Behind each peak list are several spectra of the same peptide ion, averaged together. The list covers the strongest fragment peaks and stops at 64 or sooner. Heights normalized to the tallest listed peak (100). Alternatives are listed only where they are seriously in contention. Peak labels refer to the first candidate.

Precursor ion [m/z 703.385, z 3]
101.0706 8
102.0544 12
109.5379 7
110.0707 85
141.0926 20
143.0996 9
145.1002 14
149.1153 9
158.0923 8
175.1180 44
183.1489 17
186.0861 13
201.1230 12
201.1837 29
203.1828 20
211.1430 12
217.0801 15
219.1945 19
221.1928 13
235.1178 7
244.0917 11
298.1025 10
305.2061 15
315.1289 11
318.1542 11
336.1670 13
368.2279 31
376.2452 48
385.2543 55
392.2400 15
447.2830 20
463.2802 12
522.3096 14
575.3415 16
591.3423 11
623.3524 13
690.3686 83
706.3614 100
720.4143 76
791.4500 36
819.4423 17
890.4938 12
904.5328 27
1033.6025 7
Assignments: 101.0706 -> Q immonium | 102.0544 -> E immonium | 110.0707 -> H immonium | 158.0923 -> y1-NH3 | 175.1180 -> y1 | 183.1489 -> internal PI-CO | 186.0861 -> internal AN | 211.1430 -> internal PI | 235.1178 -> internal HP | 244.0917 -> internal QD | 305.2061 -> whole tag | 315.1289 -> internal AQD | 318.1542 -> internal PTH-H2O | 336.1670 -> internal PTH | 368.2279 -> y3-NH3 | 385.2543 -> y3 | 392.2400 -> b1 | 463.2802 -> b2 | 522.3096 -> y4 | 591.3423 -> b3 | 623.3524 -> y5 | 706.3614 -> b4 | 720.4143 -> y6 | 791.4500 -> y7 | 819.4423 -> b5 | 890.4938 -> b6 | 904.5328 -> y8 | 1033.6025 -> y9
Candidate peptides:
- (+304.21)-SAQDIANAELAPTHPIR (fairly high)
- (+304.21)-AAQDIANSELAPTHPIR (very low)
Mods: an iTRAQ 8-plex tag on the N-terminus; Elemental formula: C84[13C]7H150N27[15N]O29; Share of listed intensity explained: 67%; Backbone bonds with an ion: 14 of 16; Species: Arabidopsis thaliana; Residues the ladder does not order: N7-A8, P15-I16

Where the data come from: The biological source of the sample is Arabidopsis thaliana. Frag. method: HCD.